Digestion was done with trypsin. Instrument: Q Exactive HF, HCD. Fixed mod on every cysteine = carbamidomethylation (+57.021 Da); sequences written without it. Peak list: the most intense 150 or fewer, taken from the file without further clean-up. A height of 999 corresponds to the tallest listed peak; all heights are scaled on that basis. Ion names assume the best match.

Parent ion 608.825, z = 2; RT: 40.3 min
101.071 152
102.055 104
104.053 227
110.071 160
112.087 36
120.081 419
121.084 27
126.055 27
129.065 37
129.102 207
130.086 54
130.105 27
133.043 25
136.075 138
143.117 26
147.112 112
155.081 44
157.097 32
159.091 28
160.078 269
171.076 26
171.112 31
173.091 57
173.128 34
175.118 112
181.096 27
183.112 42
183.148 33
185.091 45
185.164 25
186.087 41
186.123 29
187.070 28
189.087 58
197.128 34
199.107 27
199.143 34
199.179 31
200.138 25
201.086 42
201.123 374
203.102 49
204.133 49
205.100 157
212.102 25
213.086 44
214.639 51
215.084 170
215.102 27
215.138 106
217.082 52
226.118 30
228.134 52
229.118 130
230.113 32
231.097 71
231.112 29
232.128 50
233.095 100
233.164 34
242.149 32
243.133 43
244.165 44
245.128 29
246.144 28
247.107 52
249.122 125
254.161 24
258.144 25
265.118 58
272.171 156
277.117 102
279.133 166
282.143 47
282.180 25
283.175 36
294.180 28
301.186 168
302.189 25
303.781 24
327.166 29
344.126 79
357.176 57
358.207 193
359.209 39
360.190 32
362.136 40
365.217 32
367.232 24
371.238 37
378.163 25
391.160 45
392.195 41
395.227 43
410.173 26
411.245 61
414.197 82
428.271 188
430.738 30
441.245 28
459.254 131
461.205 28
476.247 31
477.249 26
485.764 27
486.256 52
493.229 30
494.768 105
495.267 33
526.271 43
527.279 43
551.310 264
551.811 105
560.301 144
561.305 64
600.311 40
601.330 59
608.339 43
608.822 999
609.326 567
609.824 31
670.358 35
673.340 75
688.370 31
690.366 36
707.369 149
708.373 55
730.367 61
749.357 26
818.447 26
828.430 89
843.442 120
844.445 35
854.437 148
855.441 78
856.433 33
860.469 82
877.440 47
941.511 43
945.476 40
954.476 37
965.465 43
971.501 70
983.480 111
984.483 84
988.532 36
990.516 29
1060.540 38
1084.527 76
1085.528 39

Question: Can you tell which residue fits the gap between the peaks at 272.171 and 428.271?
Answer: Delta = 156.100; match: arginine (R) (residue mass 156.101).

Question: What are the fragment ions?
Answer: 101.071 -> immonium Q, 112.087 -> immonium R-NH3, 120.081 -> immonium F, 121.084 -> immonium F isotope, 175.118 -> y1, 201.123 -> a2, 229.118 -> b2, 254.161 -> y2-H2O, 272.171 -> y2, 357.176 -> b3, 411.245 -> y3-NH3, 414.197 -> b4, 428.271 -> y3, 430.738 -> y7^2+, 485.764 -> y8-H2O^2+, 486.256 -> y8-NH3^2+, 494.768 -> y8^2+, 495.267 -> y8^2+ isotope, 526.271 -> y4-NH3, 551.310 -> y9^2+, 551.811 -> y9^2+ isotope, 600.311 -> precursor-NH3^2+, 608.822 -> precursor^2+, 609.326 -> precursor^2+ isotope, 609.824 -> precursor^2+ 2nd isotope, 673.340 -> y5-NH3, 690.366 -> y5, 843.442 -> y7-NH3, 844.445 -> y7-NH3 isotope, 860.469 -> y7, 945.476 -> b8, 971.501 -> y8-NH3, 988.532 -> y8

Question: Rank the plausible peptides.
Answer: DIQGIFDRPR
Probability: 99%
Likely co-fragmented peptide: MTEFFTTGPGK, charge 2, m/z 608.29; its peaks: 147.112 -> y1, 204.133 -> y2, 233.095 -> b2, 301.186 -> y3, 358.207 -> y4, 362.136 -> b3, 459.254 -> y5, 560.301 -> y6, 707.369 -> y7, 854.437 -> y8, 983.480 -> y9, 1084.527 -> y10